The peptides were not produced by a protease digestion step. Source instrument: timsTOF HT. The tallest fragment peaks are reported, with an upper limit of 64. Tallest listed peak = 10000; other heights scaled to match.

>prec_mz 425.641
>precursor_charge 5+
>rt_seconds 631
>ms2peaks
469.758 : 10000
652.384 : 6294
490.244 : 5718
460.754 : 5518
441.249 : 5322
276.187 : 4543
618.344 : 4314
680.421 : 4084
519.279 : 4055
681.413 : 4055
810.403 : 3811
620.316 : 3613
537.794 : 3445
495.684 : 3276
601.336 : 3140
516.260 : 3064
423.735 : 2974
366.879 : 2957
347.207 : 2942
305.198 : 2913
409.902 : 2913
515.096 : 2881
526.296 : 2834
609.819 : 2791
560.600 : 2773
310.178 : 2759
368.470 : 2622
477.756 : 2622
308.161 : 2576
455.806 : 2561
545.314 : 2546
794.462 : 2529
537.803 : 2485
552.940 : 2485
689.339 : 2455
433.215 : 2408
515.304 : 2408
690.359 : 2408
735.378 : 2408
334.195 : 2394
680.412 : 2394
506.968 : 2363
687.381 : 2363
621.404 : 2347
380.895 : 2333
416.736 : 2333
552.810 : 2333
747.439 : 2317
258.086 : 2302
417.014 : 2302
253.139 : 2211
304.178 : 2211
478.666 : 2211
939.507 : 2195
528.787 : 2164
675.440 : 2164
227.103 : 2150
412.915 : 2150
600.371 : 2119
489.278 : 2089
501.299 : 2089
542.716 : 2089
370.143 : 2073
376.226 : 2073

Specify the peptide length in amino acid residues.
It contains 18 residues.

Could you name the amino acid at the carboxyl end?
Lysine, written K.

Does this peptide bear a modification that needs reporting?
No.

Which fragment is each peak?
310.18: y2
680.41: y5
794.46: y6
441.25: y7^2
469.76: y8^2
526.30: y9^2
304.18: b2
433.22: b3
490.24: b4
618.34: b5
460.75: y8-18^2
477.76: b8-18^2
528.79: b9-17^2
276.19: a2

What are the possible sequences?
#1 RFEGKKPETLGSNTRLYK - secure

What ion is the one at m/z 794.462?
At m/z 794.462 the ion is y6, which denotes the last 6 residues (NTRLYK), charge 1+.

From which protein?
UDP-glucuronosyltransferase (Ugt2b34, Q8K154), residues 341 to 358.

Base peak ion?
Peak at m/z 469.758, assigned y8^2: the last 8 residues (GSNTRLYK), charge 2+.